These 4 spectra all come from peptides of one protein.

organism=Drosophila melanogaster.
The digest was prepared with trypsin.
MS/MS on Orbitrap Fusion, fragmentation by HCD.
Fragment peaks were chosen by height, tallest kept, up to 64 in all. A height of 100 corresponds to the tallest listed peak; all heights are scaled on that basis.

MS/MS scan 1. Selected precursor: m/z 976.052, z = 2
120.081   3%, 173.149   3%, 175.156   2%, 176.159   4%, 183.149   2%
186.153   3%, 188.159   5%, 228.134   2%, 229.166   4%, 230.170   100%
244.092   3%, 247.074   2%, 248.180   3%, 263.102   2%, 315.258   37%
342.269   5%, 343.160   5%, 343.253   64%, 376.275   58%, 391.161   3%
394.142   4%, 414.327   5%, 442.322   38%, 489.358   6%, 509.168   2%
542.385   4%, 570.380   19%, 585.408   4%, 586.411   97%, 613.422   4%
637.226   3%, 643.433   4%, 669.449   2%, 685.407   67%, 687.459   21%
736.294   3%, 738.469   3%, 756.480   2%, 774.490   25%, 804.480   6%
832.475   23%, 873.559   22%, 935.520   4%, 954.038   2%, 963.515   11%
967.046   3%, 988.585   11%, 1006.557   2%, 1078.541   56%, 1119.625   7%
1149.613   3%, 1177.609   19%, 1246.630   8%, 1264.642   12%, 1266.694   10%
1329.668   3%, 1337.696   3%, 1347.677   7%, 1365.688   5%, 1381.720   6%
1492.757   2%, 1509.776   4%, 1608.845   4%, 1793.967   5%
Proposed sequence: [TMT6plex]-IVQDFMDVSTPLK[TMT6plex], confident
Peak identities:
ion	m/z
whole tag	230.170
y3	586.411
b4	685.407
b1	343.253
y1	376.275
b7	1078.541
b2	442.322
a1	315.258
y5	774.490
b5	832.475
y6	873.559
y4	687.459
b8	1177.609
b3	570.380
b9	1264.642
y7	988.585
b6	963.515
y9	1266.694
b9-H2O	1246.630
y8	1119.625
b10-H2O	1347.677
y10	1381.720
y2	489.358
a5	804.480
a2	414.327
b10	1365.688
int VQD	343.160
y12	1608.845
a3	542.385
int DFM	394.142
y11	1509.776
a6	935.520
prec-H2O^2+	967.046
a8	1149.613
int QDF	391.161
imm. F	120.081
a10	1337.696
int QD	244.092
y5-H2O	756.480
int DFMD	509.168
y11-NH3	1492.757
int DF	263.102
int VQ	228.134
int MD	247.074
y4-H2O	669.449

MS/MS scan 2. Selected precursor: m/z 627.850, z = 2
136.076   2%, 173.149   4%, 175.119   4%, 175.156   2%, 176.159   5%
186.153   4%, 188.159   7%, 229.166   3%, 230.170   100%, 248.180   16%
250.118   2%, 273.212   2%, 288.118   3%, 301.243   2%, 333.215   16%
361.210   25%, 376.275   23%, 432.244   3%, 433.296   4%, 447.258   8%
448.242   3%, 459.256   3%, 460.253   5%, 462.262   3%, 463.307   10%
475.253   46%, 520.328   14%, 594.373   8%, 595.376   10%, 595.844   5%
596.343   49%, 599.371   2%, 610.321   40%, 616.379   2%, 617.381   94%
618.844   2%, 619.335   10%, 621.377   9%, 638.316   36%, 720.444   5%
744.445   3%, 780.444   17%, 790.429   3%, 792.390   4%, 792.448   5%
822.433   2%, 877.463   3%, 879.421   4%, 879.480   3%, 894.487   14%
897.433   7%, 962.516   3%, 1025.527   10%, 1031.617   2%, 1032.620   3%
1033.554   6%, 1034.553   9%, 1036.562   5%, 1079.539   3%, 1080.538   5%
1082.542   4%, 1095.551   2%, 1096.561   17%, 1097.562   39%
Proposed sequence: [TMT6plex]-MNYPGSK[TMT6plex], confident
Peak identities:
ion	m/z
whole tag	230.170
y4	617.381
b2	475.253
a3	610.321
b3	638.316
b1	361.210
y1	376.275
y5	780.444
a1	333.215
y6	894.487
y3	520.328
y2	463.307
prec-NH3^2+	619.335
a2	447.258
b5	792.390
b6	879.421
y6-NH3	877.463
prec-H2O^2+	618.844
y4-H2O	599.371
imm. Y	136.076

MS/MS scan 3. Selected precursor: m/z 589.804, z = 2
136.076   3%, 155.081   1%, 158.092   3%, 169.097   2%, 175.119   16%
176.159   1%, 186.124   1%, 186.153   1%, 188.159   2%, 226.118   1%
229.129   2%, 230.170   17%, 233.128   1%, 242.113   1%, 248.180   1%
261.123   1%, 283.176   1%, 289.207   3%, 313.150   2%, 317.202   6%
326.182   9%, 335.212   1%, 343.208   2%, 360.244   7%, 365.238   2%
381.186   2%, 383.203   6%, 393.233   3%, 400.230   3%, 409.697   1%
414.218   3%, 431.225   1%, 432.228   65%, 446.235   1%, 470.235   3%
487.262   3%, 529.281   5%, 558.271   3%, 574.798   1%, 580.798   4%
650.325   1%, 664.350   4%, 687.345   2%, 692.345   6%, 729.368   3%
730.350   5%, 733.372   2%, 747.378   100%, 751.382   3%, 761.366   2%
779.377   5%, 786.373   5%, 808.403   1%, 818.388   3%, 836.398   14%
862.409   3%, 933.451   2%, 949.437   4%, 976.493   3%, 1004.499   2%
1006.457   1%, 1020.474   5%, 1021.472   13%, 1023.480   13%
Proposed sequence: [TMT6plex]-SDPYSGPAR, confident
Peak identities:
ion	m/z
y7	747.378
b2	432.228
whole tag	230.170
y1	175.119
b6	836.398
y3-NH3	326.182
y4-NH3	383.203
b4	692.345
b1	317.202
b5	779.377
b3	529.281
y7-NH3	730.350
a4	664.350
prec-H2O^2+	580.798
y4	400.230
y5-NH3	470.235
y7-H2O	729.368
y8	862.409
y1-NH3	158.092
b6-H2O	818.388
y5	487.262
b2-H2O	414.218
a1	289.207
a5	751.382
imm. Y	136.076
b5-H2O	761.366
y2-NH3	229.129
int PA	169.097
y3	343.208
b7	933.451
int SGPA	313.150
y6	650.325
int PY-CO	233.128
int GPA	226.118
a6	808.403
int GP	155.081
int SGP	242.113
int PY	261.123

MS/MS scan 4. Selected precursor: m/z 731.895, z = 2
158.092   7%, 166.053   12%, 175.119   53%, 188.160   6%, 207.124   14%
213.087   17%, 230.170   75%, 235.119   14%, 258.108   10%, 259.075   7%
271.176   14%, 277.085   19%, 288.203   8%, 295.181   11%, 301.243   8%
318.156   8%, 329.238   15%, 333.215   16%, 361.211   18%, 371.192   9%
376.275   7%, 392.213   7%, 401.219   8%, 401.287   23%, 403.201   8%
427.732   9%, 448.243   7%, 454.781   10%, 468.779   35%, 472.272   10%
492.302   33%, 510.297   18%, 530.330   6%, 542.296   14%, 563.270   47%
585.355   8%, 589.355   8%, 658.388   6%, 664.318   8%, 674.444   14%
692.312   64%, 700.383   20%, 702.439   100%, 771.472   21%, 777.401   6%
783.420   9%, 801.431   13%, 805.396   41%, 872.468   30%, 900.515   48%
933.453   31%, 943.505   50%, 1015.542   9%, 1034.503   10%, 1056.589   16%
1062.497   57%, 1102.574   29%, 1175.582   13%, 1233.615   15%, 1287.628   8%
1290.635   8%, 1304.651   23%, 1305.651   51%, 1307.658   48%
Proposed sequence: [TMT6plex]-MSDELQEIIR, confident
Peak identities:
ion	m/z
whole tag	230.170
b4	692.312
b7	1062.497
y1	175.119
y7	900.515
b3	563.270
b5	805.396
b6	933.453
y9	1102.574
y3	401.287
y6	771.472
b1	361.211
a1	333.215
y2-NH3	271.176
b8	1175.582
a7	1034.503
int ELQ	371.192
y8	1015.542
y2	288.203
a4	664.318
y1-NH3	158.092
b2	448.243
y5	658.388
a5	777.401
y4	530.330

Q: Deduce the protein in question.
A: Vinculin (Vinc, O46037).

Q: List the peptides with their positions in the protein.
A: SDPYSGPAR (96-104), MSDELQEIIR (236-245), IVQDFMDVSTPLK (480-492), MNYPGSK (569-575).

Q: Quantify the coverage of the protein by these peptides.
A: The sequence coverage is 39 of 961 residues, equal to 4%.